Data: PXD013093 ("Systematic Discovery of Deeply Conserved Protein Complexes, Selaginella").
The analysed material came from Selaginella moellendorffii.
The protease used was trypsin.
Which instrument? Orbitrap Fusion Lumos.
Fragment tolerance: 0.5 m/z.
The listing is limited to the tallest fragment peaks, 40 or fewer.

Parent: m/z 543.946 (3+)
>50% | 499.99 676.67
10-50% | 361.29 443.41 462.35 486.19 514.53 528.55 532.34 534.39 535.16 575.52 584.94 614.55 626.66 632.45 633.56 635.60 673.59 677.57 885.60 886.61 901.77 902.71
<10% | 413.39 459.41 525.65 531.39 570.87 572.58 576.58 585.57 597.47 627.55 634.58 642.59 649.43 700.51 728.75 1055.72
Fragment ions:
361.29  y3
462.35  y4
632.45  y6
885.60  b8
443.41  b8^2
499.99  b9^2
1055.72  b10
528.55  b10^2
584.94  b11^2
635.60  b12^2
728.75  b14^2
626.66  b12-H2O^2
633.56  y6 M+1
886.61  b8 M+1
Best match: LDGHLGEYLGLTGER - 90%
Elemental formula: C71H112N20O24
Bond coverage: 6 of 14
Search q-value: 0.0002
Residues whose order the peaks leave open: L1-Y8, G13-E14